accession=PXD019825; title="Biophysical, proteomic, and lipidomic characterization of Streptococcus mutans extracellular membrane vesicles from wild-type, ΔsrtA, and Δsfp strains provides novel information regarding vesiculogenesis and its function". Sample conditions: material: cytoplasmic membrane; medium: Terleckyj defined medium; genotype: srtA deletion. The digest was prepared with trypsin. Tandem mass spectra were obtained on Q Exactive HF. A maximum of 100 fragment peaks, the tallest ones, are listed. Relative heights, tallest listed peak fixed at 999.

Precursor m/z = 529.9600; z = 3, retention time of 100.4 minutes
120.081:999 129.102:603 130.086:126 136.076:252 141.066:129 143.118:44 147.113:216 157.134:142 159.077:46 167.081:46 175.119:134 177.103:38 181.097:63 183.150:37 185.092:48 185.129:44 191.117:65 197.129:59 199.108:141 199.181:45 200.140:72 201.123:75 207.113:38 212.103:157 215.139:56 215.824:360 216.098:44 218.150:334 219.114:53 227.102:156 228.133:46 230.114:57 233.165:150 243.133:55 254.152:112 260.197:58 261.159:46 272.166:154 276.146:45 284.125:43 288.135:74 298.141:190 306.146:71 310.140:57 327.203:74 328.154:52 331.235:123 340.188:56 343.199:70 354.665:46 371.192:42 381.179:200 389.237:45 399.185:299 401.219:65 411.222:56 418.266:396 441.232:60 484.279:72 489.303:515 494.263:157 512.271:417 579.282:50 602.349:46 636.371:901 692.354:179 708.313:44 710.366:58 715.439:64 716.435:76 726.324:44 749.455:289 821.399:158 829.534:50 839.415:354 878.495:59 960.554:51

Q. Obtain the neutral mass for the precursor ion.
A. 1586.858 Da, calculated as (m/z − 1.00728) × 3.

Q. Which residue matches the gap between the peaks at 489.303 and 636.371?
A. The step is 147.068; phenylalanine (F) has residue mass 147.068 and matches it.

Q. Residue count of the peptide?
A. 15 residues long.

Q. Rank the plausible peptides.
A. IPEATPTELFASLAK [98%]

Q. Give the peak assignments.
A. 147.11 (y1+); 218.15 (y2+); 331.24 (y3+); 418.27 (y4+); 489.30 (y5+); 636.37 (y6+); 749.46 (y7+); 878.50 (y8+); 340.19 (b3+); 411.22 (b4+); 512.27 (b5+); 710.37 (b7+); 839.42 (b8+); 129.10 (y1-H2O+); 130.09 (y1-NH3+); 200.14 (y2-H2O+); 201.12 (y2-NH3+); 494.26 (b5-H2O+); 692.35 (b7-H2O+); 821.40 (b8-H2O+); 183.15 (a2+); 484.28 (a5+); 141.07 (internal-AS-H2O); 157.13 (internal-LA-CO); 159.08 (internal-AS); 181.10 (internal-TP-H2O); 185.13 (internal-LA); 191.12 (internal-FA-CO); 199.11 (internal-TP); 215.14 (internal-EL-CO); 219.11 (internal-FA); 227.10 (internal-PE); 233.17 (internal-LF-CO); 243.13 (internal-EL); 261.16 (internal-LF); 288.14 (internal-FAS-H2O); 298.14 (internal-PEA); 306.15 (internal-FAS); 343.20 (internal-ASLA); 371.19 (internal-ATPT); 399.19 (internal-PEAT); 441.23 (internal-PTEL); 120.08 (imm. F)

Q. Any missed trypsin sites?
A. There are none.

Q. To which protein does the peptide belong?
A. Alpha-1,4 glucan phosphorylase (IGS65_001035, A0AAX1K3M9), residues 24 to 38.

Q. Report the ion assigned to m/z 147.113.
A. Peak at m/z 147.113, assigned y1+: the last residue (K), charge 1+.

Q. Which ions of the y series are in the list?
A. y1, y2, y3, y4, y5, y6, y7 and y8.